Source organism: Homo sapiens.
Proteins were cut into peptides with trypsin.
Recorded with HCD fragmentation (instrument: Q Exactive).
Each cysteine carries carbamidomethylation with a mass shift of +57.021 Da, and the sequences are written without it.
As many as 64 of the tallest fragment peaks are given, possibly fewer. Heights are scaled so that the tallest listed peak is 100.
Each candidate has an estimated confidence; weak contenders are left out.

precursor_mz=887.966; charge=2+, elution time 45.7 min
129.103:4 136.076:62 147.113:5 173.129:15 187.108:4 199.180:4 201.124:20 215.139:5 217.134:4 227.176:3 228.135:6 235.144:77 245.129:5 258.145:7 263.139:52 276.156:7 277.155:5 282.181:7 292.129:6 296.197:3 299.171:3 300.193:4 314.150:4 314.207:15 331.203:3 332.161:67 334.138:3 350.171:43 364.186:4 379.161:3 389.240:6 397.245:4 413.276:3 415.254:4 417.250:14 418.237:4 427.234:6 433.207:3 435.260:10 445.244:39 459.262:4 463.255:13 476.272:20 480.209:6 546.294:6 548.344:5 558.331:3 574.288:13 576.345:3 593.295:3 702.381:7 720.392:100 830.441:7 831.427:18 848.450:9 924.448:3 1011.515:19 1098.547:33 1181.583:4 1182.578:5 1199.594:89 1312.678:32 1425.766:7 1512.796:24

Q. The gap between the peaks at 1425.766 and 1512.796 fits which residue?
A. The residue matching the gap of 87.030 is serine (S), residue mass 87.032.

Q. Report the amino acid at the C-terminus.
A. It is lysine (K).

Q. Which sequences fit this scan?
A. YVSLITSYQPFSLEK
ID confidence: 99%

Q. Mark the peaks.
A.
129.10 y1-H2O
136.08 Y immonium
147.11 y1
173.13 int. SL-CO
187.11 int. VS
199.18 int. LI-CO
201.12 int. SL
215.14 int. IT
227.18 int. LI
235.14 a2
245.13 b2-H2O
258.15 y2-H2O
263.14 b2
276.16 y2
282.18 int. VSL-H2O
292.13 int. YQ
296.20 int. SLI-H2O
300.19 int. VSL
314.21 int. SLI
332.16 b3-H2O
350.17 b3
379.16 int. SYQ
389.24 y3
413.28 int. VSLI
415.25 int. SLIT
435.26 a4
445.24 b4-H2O
463.26 b4
476.27 y4
480.21 int. TSYQ
548.34 a5
558.33 b5-H2O
574.29 int. PFSLE
576.35 b5
702.38 y6-H2O
720.39 y6
830.44 y7-H2O
831.43 y7-NH3
848.45 y7
1011.52 y8
1098.55 y9
1181.58 y10-H2O
1182.58 y10-NH3
1199.59 y10
1312.68 y11
1425.77 y12
1512.80 y13

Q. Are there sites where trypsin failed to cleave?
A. There are none.

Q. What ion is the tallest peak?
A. m/z 720.392 is due to y6, that is, the last 6 residues (PFSLEK), charge 1+.